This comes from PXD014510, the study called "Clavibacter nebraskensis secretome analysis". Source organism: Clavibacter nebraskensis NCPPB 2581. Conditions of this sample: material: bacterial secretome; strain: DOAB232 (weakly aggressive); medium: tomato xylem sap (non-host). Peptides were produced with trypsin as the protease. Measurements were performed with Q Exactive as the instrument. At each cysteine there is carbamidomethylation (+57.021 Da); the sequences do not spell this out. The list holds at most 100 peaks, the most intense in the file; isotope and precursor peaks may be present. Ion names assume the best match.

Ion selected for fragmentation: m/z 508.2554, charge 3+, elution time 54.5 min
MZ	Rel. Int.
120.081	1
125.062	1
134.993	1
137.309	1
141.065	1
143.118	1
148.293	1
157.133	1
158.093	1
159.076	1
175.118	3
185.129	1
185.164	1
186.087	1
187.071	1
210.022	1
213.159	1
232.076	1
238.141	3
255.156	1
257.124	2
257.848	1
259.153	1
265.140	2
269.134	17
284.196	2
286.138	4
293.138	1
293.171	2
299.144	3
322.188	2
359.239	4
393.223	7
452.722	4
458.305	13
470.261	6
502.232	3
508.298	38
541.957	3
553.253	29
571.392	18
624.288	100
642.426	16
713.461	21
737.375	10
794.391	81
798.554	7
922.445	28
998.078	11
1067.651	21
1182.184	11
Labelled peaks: 624.288 -> y5 | 794.391 -> y7 | 553.253 -> y4 | 922.445 -> y8 | 737.375 -> y6 | 393.223 -> y3 | 470.261 -> b5 | 286.138 -> b3 | 175.118 -> y1 | 284.196 -> int. VLA | 322.188 -> y2 | 187.071 -> b2 | 232.076 -> int. AC | 213.159 -> int. VL | 158.093 -> y1-17 | 185.164 -> int. VL-28 | 185.129 -> int. LA | 159.076 -> a2 | 157.133 -> int. LA-28 | 120.081 -> imm. F
Candidate sequences:
- ADVLAMQGIACAFR: confident, 99%
Theoretical neutral mass: 1521.7432 Da | Precursor error: +0.8 ppm | Share of listed intensity explained: 57% | Cleavages seen: 11 of 13 | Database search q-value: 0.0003 | Protein: Hypothetical secreted protein (CMN_01119, A0AAI9EIQ7) | Protein positions: 113-126 | Taxon: Clavibacter nebraskensis | Residues whose order the peaks leave open: A1-D2, L4-A5
Further peaks fit a co-eluting peptide: GQAVTPSAVAAIVALR [z=3] - 186.087 -> b2 | 257.124 -> b3 | 359.239 -> y3 | 458.305 -> y4 | 571.392 -> y5 | 642.426 -> y6 | 713.461 -> y7 | 1067.651 -> y11